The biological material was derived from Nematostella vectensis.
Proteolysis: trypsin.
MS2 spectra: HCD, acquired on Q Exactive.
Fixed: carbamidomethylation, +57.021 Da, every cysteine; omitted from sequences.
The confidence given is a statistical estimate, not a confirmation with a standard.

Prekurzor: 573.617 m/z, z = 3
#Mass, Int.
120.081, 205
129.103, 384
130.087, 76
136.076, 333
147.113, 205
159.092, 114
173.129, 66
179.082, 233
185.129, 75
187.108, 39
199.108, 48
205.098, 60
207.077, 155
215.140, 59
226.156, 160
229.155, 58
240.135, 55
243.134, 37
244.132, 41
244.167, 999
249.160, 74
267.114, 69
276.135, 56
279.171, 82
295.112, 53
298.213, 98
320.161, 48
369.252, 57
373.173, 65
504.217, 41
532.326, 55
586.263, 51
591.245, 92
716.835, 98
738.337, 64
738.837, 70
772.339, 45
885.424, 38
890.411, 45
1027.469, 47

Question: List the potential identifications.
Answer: (+43.01)-YLEHWLSMEKDPK (prob. 0.85) / something unlisted (prob. 0.15)

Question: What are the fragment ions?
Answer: y1-H2O (129.10), y1-NH3 (130.09), imm. Y (136.08), y1 (147.11), imm. W (159.09), a1 (179.08), b1 (207.08), int LE-CO (215.14), y2-H2O (226.16), int LE (243.13), int KD (244.13), y2 (244.17), b2 (320.16), int EKD (373.17), int MEKD (504.22), b4 (586.26), b11++ (738.34), b11++ M+1 (738.84), b5 (772.34), b6 (885.42)

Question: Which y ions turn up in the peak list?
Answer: y1 and y2.

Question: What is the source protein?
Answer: phosphoenolpyruvate carboxykinase (GTP) (NEMVEDRAFT_v1g166171, A7S417), residues 493 to 505.